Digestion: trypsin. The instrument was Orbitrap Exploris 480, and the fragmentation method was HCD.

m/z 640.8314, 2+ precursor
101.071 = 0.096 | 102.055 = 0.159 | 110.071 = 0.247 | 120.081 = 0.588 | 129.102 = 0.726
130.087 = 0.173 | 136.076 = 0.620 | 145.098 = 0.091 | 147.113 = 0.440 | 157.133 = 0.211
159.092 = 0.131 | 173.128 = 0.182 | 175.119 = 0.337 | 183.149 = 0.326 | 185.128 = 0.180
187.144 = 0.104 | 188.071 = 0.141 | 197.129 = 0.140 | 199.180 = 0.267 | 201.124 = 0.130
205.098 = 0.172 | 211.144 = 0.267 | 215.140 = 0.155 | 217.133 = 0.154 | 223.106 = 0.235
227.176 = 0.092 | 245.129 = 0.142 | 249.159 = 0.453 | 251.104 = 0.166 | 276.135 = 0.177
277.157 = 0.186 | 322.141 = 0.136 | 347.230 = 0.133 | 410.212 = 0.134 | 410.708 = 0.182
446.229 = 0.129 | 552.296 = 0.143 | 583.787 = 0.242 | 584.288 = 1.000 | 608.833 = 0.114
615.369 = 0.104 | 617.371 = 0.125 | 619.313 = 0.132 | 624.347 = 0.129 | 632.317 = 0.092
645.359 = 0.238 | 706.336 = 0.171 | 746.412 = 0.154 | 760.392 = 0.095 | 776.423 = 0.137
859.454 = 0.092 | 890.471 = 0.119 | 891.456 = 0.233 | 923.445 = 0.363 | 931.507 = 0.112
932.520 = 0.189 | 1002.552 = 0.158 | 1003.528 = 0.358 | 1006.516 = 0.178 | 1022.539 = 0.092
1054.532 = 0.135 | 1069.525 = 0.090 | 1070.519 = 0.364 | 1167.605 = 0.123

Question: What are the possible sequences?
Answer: LPFM(ox)NDSISLK
Assignment confidence: 99%
Lower-ranked matches: none found

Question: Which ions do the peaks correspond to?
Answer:
y1: 147.113
y3: 347.230
y8: 923.445
y9: 1070.519
y10(2+): 584.288
b2: 211.144
y1-H2O: 129.102
y1-NH3: 130.087
y8-CH4SO: 859.454
y9-CH4SO: 1006.516
a2: 183.149
parent-CH4SO(2+): 608.833
parent-NH3(2+): 632.317
immonium F: 120.081